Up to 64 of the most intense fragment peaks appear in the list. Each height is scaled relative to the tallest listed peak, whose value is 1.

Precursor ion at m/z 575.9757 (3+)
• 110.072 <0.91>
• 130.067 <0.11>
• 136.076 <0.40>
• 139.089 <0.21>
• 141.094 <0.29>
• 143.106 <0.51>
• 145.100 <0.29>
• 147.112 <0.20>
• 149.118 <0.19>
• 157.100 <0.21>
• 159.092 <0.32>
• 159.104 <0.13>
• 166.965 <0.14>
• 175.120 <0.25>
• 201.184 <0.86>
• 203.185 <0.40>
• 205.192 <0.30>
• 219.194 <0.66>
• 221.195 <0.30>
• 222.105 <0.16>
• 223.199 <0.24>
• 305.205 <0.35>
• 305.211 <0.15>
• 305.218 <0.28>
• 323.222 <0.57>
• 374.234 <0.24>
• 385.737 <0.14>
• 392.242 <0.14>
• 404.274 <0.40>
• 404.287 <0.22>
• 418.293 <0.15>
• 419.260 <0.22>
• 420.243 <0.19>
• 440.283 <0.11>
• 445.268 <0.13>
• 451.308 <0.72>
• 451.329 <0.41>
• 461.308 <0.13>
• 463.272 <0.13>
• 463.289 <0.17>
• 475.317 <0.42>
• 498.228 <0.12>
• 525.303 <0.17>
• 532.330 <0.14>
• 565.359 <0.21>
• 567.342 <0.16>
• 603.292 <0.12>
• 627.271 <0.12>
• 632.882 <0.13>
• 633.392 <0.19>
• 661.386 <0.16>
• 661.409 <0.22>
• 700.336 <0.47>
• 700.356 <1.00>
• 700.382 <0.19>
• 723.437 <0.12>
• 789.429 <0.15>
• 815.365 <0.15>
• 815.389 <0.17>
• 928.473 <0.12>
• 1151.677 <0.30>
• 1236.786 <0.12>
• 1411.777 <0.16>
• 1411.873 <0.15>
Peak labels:
m/z 110.072: imm H
m/z 159.092: imm W
m/z 175.120: y1+
m/z 404.287: b1+
m/z 475.317: b2+
m/z 603.292: y5+
m/z 633.392: a3+
m/z 661.386: b3+
m/z 700.356: y6+
m/z 815.389: y7+
m/z 928.473: y8+
Candidate peptides:
1) (+304.21)-VAWHIDPFGHSR [0.99]
Error: -0.1 ppm
Protein: Lysosomal alpha-mannosidase (MAN2B1, O46432)
Species: Felis catus
Neutral mass: 1724.905 Da
Order taken from the database: F8-S11

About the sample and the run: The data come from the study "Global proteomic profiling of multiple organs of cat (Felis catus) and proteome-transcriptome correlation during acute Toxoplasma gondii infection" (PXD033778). Biological source: Felis catus. Conditions of this sample: time: 7 days post-infection. Proteins were digested with trypsin. Which instrument? TripleTOF 5600.